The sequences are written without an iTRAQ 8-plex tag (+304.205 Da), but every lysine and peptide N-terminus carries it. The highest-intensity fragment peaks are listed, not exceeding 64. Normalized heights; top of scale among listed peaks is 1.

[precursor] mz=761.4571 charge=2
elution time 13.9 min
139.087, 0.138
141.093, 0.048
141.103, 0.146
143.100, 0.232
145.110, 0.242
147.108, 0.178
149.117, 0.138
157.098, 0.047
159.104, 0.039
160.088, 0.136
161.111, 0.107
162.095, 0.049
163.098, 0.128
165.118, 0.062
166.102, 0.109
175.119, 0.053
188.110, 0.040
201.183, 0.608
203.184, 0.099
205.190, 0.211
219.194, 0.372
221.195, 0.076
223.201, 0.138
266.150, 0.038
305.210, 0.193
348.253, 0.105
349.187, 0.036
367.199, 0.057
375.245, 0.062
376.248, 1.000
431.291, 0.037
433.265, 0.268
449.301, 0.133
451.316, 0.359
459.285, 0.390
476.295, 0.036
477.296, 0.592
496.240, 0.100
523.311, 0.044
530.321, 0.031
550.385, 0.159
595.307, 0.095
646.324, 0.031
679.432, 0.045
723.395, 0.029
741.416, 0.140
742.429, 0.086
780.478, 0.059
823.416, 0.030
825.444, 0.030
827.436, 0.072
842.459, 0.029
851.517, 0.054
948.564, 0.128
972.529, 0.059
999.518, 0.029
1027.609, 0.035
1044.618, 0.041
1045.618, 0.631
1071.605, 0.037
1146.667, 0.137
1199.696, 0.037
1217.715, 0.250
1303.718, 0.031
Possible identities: {"ATPPATEVK": "very high"}
Chemical formula: C54[13C]14H116N16[15N]2O20; Calculated mass: 1520.9024 Da; Error: -1.8 ppm; Explained intensity: 50%; Bond coverage: 8 of 8; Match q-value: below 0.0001
Peaks accounted for: 266.15 is internal-PPA; 305.21 is intact tag; 348.25 is a1; 367.20 is internal-TPPA; 376.25 is b1; 449.30 is a2; 451.32 is y1; 459.29 is b2-H2O; 477.30 is b2; 496.24 is internal-PPATE; 523.31 is y7 2+; 550.39 is y2; 595.31 is internal-PPATEV; 679.43 is y3; 742.43 is b5; 780.48 is y4; 851.52 is y5; 948.56 is y6; 972.53 is b7; 1027.61 is y7-H2O; 1045.62 is y7; 1071.61 is b8; 1146.67 is y8

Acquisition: Sample species: Acanthochromis polyacanthus. Experimental condition: material: whole brain; time: juvenile, 5 weeks old; extract: protein, tryptic peptides, SCX fractionated; mixed channels: control and elevated CO2 (short-term, long-term, inter-generational) for sensitive and tolerant parental phenotypes. Enzymatic digestion was performed using trypsin. The experiment used Q Exactive HF as its mass spectrometer.